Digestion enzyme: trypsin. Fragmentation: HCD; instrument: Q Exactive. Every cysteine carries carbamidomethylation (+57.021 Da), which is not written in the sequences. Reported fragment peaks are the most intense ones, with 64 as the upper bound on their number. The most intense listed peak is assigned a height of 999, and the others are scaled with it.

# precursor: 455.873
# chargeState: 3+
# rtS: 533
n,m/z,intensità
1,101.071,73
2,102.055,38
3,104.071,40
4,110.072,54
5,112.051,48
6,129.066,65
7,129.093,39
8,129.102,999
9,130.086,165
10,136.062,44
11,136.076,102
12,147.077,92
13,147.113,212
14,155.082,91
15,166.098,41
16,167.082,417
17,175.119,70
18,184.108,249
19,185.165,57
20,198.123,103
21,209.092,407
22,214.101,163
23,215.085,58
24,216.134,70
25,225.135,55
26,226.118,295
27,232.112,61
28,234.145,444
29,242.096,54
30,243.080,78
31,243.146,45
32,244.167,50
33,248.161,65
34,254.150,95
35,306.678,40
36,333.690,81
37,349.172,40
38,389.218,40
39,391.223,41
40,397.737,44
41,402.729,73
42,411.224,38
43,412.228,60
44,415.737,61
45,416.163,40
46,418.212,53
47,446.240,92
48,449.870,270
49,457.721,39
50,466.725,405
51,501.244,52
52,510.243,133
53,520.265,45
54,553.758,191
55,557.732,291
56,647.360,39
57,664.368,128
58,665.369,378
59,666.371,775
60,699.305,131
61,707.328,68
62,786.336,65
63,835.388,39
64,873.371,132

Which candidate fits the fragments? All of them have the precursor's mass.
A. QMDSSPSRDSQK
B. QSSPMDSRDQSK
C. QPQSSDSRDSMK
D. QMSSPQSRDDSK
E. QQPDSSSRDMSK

Chosen: D (QMSSPQSRDDSK). Matched b and y ions stand at 2 for A, 3 for B, 2 for C, 8 for D and 2 for E.

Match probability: 0.99
Fragment assignments:
mz,ion
129.102,y1-H2O
234.145,y2
466.725,y8++
557.732,b10-H2O++
449.870,prec-H2O+++
147.113,y1
553.758,y10++
130.086,y1-NH3
510.243,y9++
699.305,int. PQSRDD
243.080,b2-NH3
101.071,a1
216.134,y2-H2O
707.328,y6
232.112,a2
242.096,b2-H2O
416.163,b4-H2O
349.172,y3
835.388,y7
457.721,y8-H2O++